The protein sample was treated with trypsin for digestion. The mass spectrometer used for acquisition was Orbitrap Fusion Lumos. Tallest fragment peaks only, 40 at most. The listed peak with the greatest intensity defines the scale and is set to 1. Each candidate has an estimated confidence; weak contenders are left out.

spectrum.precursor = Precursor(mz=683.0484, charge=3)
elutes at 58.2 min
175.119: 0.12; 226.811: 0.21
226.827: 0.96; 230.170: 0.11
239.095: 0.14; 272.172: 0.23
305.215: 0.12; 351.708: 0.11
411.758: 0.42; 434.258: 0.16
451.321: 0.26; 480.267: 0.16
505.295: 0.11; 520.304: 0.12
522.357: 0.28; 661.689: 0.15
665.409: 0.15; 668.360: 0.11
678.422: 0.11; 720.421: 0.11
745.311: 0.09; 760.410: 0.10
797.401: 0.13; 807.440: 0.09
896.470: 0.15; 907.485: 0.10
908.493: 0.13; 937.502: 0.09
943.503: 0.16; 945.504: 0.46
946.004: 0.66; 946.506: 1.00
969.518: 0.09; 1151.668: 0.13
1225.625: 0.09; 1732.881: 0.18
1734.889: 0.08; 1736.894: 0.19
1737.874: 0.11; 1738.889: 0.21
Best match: [TMTpro]-EAYEVLTDSQK[TMTpro]R (very high)
Mods: a TMTpro tag on the N-terminus and a TMTpro tag on K11
Monoisotopic mass: 2046.1243 Da
Matched intensity: 19%
Cleavages seen: 7 of 11
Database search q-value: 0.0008
Ion assignments: 175.119 -> y1+; 305.215 -> cleaved tag; 411.758 -> y4++; 434.258 -> b1+; 505.295 -> b2+; 668.360 -> b3+; 797.401 -> b4+; 807.440 -> y11++; 896.470 -> b5+; 1151.668 -> y7+; 1225.625 -> b8+